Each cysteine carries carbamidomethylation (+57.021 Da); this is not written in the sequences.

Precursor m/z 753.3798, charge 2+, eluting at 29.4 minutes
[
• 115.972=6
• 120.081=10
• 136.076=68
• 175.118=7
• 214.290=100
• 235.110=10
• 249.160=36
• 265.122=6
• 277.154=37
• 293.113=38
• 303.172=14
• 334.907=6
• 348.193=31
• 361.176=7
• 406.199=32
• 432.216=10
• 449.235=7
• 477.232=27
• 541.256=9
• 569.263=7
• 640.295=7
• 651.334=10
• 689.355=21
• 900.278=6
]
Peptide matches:
1. YIEHRLMMEQR (fairly confident)
PTMs: none
Molecular formula: C64H104N20O18S2
Precursor error: +11.4 ppm
Intensity explained: 40%
Cleavages seen: 5 of 10
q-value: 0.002
Source protein: DNA replication licensing factor MCM7 (MCM7, Q3ZBH9)
Residues: 102-112
Organism: Bos taurus
Precursor neutral mass: 1504.745 Da
Termini: one end was not made by the enzyme
Stretches of unproven order: Y1-I2, H4-M8
Peaks accounted for: Y immonium = 136.076, b2 = 277.154, a2 = 249.160, b3 = 406.199, y2 = 303.172, y3 = 432.216, y1 = 175.118

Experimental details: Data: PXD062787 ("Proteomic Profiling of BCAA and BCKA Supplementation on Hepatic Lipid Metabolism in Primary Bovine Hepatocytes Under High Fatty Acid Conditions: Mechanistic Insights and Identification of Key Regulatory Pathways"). This one is from Bos taurus. Experimental condition: material: primary hepatocytes; treatment: BCAA supplementation (33% extra valine, leucine, isoleucine); medium: serum-free medium mimicking early postpartum plasma with 1 mM fatty acids; time: 72 h. Proteins were digested with trypsin. The measurements were made on Q Exactive.